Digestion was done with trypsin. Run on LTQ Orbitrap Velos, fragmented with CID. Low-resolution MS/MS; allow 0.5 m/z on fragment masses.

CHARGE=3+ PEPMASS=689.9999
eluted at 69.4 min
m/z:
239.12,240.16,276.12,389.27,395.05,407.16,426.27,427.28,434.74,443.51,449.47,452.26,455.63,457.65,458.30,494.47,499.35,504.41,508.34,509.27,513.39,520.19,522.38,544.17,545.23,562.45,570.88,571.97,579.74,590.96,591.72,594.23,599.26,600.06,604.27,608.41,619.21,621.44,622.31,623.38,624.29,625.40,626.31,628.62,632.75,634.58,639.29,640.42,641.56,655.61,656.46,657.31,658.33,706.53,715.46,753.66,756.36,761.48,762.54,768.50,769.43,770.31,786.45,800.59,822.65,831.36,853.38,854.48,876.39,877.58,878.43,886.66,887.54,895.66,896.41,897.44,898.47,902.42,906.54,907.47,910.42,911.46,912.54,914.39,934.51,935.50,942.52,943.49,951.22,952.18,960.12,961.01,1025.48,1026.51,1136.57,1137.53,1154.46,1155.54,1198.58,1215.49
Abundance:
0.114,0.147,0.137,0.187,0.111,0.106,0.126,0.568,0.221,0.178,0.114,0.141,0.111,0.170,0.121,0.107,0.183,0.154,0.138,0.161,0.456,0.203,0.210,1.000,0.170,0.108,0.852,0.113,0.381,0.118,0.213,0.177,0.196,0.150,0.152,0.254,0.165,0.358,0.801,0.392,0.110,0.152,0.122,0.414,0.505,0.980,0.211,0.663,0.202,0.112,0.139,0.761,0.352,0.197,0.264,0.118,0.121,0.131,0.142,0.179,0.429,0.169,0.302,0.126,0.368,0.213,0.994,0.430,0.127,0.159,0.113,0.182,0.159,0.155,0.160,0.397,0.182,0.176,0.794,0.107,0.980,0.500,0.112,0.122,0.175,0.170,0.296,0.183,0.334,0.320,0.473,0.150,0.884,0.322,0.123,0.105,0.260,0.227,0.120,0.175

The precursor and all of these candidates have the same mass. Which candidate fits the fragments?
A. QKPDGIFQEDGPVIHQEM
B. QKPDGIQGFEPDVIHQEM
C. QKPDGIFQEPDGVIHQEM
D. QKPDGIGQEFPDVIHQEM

QKPDGIFQEDGPVIHQEM (A). Matched b and y ions per candidate: 29 for A, 16 for B, 24 for C and 16 for D.

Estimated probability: 0.99
Fragment matches: [(544.17, "y4"), (853.38, "y7"), (910.42, "y8"), (1025.48, "y9"), (570.88, "b10-H2O++"), (622.31, "b6-NH3"), (906.54, "y16++"), (657.31, "y5"), (640.42, "b17+++"), (427.28, "y7++"), (911.46, "y8 iso1"), (960.12, "b17++"), (513.39, "y9++"), (854.48, "y7 iso1"), (897.44, "b8-NH3 or y16-H2O++"), (623.38, "b6-NH3 iso1"), (579.74, "b10++"), (658.33, "y5 iso1"), (1026.51, "y9 iso1"), (786.45, "b7"), (715.46, "y12++"), (1154.46, "y10"), (608.41, "b11++"), (1155.54, "y10 iso1"), (831.36, "b15++"), (639.29, "b6"), (522.38, "b9++"), (706.53, "b13++ or y12-H2O++"), (1215.49, "b11"), (545.23, "y4 iso1"), (896.41, "b8-H2O"), (895.66, "b16++"), (240.16, "b2-NH3"), (800.59, "y14++"), (914.39, "b8"), (756.36, "y6"), (239.12, "b2-H2O"), (407.16, "y3")]